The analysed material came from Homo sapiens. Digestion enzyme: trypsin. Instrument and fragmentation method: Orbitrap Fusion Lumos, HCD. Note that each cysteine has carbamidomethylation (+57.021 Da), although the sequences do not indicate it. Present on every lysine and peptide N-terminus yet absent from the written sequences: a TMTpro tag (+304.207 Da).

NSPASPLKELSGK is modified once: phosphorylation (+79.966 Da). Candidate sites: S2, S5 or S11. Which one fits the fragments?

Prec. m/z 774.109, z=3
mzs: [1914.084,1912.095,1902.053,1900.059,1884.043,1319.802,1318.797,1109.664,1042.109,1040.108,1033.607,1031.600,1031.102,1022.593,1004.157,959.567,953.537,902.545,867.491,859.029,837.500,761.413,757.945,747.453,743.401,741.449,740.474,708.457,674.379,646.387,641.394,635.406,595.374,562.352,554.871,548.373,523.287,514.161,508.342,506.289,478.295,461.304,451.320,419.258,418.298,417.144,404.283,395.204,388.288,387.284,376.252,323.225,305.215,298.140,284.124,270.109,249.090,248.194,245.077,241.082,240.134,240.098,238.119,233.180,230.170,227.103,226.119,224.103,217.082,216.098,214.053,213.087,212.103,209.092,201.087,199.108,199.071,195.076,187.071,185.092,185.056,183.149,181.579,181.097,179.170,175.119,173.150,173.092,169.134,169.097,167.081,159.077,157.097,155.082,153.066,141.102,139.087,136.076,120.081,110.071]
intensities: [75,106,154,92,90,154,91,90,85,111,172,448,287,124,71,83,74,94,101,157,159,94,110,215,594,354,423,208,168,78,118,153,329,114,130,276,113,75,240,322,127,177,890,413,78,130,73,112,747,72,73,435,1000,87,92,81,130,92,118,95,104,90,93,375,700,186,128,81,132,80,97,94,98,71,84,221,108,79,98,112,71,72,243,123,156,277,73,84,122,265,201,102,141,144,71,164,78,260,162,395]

The modification is placed on S5, which gives NSPAS(+79.97)PLKELSGK. Checked against b2 at 506.289 and b4 at 674.379: S5 fits, no fit for S2. Fits S5, not S11: y3 at 595.374, y4 at 708.457 and y8²⁺ at 740.474.

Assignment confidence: secure, 99%
Identified fragments: 451.320 -> y1, 508.342 -> y2, 595.374 -> y3, 708.457 -> y4, 837.500 -> y5, 635.406 -> y6²⁺, 740.474 -> y8²⁺, 1902.053 -> y12, 419.258 -> b1, 506.289 -> b2, 674.379 -> b4, 859.029 -> y11-H3PO4²⁺, 1884.043 -> y12-H2O, 902.545 -> y12-H3PO4²⁺, 743.401 -> b5-H3PO4, 953.537 -> b7-H3PO4, 757.945 -> b9-H3PO4²⁺, 478.295 -> a2, 646.387 -> a4, 741.449 -> precursor-H3PO4³⁺, 305.215 -> tag ion